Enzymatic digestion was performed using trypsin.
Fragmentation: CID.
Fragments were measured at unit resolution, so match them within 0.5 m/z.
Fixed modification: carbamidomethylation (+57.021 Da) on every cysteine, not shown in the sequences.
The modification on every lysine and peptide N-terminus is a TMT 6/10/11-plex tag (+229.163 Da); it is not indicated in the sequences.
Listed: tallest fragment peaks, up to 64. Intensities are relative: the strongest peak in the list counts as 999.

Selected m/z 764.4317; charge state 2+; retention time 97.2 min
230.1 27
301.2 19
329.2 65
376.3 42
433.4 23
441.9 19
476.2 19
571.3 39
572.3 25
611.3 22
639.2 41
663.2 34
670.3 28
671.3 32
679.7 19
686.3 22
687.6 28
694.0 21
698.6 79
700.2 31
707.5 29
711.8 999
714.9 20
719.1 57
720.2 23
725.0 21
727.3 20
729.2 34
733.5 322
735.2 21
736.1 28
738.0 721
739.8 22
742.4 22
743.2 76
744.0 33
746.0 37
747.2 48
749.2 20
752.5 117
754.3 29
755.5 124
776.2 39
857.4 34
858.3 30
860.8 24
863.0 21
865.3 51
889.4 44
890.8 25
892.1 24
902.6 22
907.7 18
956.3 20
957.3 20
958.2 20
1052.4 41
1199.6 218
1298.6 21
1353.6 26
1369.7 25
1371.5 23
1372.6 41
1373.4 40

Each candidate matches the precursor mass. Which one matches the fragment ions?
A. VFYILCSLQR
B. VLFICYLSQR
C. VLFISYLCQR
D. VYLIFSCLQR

VFYILCSLQR, labeled A. Matches (b and y ions) = 11 for A, 5 for B, 5 for C and 5 for D.

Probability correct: 99%
Explained peaks: 301.2 a1; 329.2 b1; 476.2 b2; 611.3 a3; 639.2 b3; 663.2 y5; 752.5 b4; 755.5 p-H2O++; 776.2 y6; 889.4 y7; 1052.4 y8; 1199.6 y9; 1353.6 b9